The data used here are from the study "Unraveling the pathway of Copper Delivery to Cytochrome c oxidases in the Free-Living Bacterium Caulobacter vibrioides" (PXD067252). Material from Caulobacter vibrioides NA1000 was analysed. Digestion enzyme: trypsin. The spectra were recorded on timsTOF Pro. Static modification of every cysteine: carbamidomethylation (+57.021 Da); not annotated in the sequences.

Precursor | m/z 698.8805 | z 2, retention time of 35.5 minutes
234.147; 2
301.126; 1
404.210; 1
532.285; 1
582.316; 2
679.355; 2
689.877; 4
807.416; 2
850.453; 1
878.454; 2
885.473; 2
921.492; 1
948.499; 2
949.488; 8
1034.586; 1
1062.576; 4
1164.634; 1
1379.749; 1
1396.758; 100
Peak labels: 234.147 y2; 404.210 b7²⁺; 532.285 b4; 582.316 b11²⁺; 679.355 b5; 689.877 p-H2O²⁺; 807.416 b7; 850.453 a8; 878.454 b8; 921.492 a9; 949.488 b9; 1034.586 a10; 1062.576 b10; 1396.758 p
Peptide candidates:
* VRFEFGAAALTSK 99%
PTMs: none; Molecular formula: C64H101N17O18; Intensity explained: 94%; Bonds covered: 7 of 12; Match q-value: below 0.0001; Protein: Beta sliding clamp (dnaN, B8GXP6); Position in protein: 229-241; Organism: Caulobacter vibrioides